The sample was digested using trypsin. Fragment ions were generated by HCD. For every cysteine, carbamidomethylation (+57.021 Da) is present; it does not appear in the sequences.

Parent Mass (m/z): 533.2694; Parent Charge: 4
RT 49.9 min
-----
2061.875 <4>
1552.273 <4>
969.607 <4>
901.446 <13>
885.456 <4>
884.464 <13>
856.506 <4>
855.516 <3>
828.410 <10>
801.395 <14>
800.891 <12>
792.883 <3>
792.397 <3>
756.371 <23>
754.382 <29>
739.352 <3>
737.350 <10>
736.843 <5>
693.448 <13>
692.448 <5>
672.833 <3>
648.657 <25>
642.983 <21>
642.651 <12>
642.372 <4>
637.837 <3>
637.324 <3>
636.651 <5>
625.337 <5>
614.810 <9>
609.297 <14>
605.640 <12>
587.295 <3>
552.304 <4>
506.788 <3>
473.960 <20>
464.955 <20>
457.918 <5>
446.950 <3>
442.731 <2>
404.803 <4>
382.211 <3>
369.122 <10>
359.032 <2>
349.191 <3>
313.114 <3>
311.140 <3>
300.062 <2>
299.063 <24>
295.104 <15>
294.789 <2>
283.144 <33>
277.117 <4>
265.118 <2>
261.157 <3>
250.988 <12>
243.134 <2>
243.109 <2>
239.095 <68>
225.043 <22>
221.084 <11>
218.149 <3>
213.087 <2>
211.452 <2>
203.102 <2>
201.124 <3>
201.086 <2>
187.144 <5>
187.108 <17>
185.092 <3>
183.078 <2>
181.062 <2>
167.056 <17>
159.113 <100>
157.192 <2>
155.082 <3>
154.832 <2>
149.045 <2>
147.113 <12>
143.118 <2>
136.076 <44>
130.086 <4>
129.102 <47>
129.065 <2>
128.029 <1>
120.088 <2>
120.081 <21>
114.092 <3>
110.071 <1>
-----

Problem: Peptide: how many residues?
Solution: It contains 18 residues.

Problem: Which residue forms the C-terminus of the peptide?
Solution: K (lysine).

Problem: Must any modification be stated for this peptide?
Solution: No, none.

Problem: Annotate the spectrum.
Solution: y1 147.113, y2 261.157, y5 609.297, y6 756.371, y7 884.464, y7(2+) 442.731, y10(2+) 614.810, y12(2+) 736.843, y13(2+) 800.891, y15(3+) 605.640, y16(3+) 648.657, b2 187.108, y1-18 129.102, y1-17 130.086, y6-17 739.352, a2 159.113, Imm-F 120.081, y13(2+) isotope 801.395

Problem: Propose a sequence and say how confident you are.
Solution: SVETIKEDMNVKFFNSNK - 99%

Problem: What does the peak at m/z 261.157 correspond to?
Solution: m/z: 261.157 | Ion: y2 | Description: the last 2 residues (NK), charge 1+

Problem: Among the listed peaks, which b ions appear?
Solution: b2.

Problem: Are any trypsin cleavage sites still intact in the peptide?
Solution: Cleavage was missed after K6 and K12, for a total of 2.

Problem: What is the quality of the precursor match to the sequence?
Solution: Calculated m/z 533.2689 implies an error of +1.0 ppm.